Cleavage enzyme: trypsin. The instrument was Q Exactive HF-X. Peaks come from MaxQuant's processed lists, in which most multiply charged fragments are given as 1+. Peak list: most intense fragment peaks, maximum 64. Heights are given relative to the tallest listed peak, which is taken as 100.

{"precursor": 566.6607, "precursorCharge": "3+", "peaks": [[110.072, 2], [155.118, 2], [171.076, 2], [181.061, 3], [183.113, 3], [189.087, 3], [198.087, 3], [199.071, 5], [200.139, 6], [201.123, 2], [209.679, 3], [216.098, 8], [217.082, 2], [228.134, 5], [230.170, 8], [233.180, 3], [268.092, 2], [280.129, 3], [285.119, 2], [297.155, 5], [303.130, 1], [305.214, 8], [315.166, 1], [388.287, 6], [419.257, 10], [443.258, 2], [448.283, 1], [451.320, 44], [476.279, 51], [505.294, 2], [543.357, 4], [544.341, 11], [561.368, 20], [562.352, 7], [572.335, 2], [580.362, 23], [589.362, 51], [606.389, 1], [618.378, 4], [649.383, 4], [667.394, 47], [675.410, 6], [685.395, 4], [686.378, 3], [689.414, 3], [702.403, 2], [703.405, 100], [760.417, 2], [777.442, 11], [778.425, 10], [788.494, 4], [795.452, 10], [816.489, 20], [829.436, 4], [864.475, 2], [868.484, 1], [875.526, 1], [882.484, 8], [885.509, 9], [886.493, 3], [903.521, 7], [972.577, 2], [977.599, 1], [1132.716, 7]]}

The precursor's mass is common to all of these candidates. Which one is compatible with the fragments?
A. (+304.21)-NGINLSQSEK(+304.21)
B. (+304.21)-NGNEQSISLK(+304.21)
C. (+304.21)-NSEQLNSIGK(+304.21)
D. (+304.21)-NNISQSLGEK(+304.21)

Candidate A. Matched b and y ions by option: 11 for A, 3 for B, 2 for C and 3 for D.

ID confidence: secure, 99%
Matched peaks:
- 703.41: b4
- 589.36: b3
- 476.28: b2
- 667.39: y3
- 451.32: y1
- 580.36: y2
- 561.37: a3
- 816.49: b5
- 777.44: y4-H2O
- 419.26: b1
- 778.43: y4-NH3
- 795.45: y4
- 885.51: b6-H2O
- 882.48: y5
- 216.10: internal-SQ
- 305.21: whole tag
- 903.52: b6
- 562.35: y2-H2O
- 200.14: internal-IN-CO
- 675.41: a4
- 199.07: internal-SE-H2O
- 228.13: internal-IN
- 297.16: internal-NLS-H2O
- 788.49: a5
- 685.40: b4-H2O
- 649.38: y3-H2O
- 686.38: b4-NH3
- 886.49: b6-NH3
- 198.09: internal-SQ-H2O
- 183.11: internal-LS-H2O
- 189.09: internal-SE-CO
- 285.12: internal-SQS-H2O
- 864.48: y5-H2O
- 201.12: internal-LS
- 572.34: b3-NH3
- 217.08: internal-SE
- 303.13: internal-SQS
- 315.17: internal-NLS
- 448.28: a2
- 875.53: a6